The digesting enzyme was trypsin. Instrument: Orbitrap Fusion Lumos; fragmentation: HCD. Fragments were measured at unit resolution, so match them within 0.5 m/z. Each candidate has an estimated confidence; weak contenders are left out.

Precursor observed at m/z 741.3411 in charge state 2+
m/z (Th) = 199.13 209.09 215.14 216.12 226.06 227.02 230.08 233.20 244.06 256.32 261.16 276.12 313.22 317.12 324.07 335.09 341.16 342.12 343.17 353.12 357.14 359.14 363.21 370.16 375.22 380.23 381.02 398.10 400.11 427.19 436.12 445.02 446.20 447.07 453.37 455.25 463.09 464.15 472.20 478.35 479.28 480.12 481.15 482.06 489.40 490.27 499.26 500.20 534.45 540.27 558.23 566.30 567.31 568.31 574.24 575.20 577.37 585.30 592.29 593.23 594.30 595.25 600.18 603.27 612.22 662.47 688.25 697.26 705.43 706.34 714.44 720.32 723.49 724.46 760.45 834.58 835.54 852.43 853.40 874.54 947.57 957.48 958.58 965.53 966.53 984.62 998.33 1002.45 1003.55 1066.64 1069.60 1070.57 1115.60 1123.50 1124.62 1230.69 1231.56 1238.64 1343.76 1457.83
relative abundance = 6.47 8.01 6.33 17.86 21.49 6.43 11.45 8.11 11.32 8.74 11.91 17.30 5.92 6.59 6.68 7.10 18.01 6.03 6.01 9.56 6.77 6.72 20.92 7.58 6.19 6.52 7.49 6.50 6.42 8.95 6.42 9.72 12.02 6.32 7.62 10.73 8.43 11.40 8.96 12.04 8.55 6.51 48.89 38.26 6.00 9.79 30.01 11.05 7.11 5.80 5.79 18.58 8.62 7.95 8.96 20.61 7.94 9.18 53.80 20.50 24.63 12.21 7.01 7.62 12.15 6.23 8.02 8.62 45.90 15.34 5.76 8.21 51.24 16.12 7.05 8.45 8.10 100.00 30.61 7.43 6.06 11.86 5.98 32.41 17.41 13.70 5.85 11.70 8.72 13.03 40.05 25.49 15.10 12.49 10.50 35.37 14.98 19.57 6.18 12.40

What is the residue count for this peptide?
Peptide length = 13 residues.

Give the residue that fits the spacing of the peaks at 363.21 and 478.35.
A residue mass of 115.03, that of aspartate (D), matches the observed gap of 115.14.

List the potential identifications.
1. ENDGTIFINDSKE, probability 99%

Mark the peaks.
ion	m/z
y7+	852.43
y5+	592.29
y6+	705.43
y8+	965.53
y7+ iso1	853.40
b5-H2O+	499.26
b2-H2O+	226.06
y3+	363.21
y5+ iso1	593.23
y11+	1238.64
b3-H2O+	341.16
a2+	216.12
y8+ iso1	966.53
y2+	276.12
y6+ iso1	706.34
y9+	1066.64
y10+	1123.50
b6-H2O+	612.22
y4+	478.35
b2+	244.06
y10+ iso1	1124.62
y6++	353.12
y5-H2O+	574.24
b7-NH3+	760.45
b3+	359.14
b4-H2O+	398.10
y8-H2O+	947.57

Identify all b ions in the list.
b2 and b3.

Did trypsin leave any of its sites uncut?
Uncut after K12; total 1.

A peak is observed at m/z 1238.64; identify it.
The peak at m/z 1238.64 belongs to y11+, i.e. the last 11 residues (DGTIFINDSKE), charge 1+.

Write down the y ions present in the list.
y2, y3, y4, y5, y6, y7, y8, y9, y10 and y11.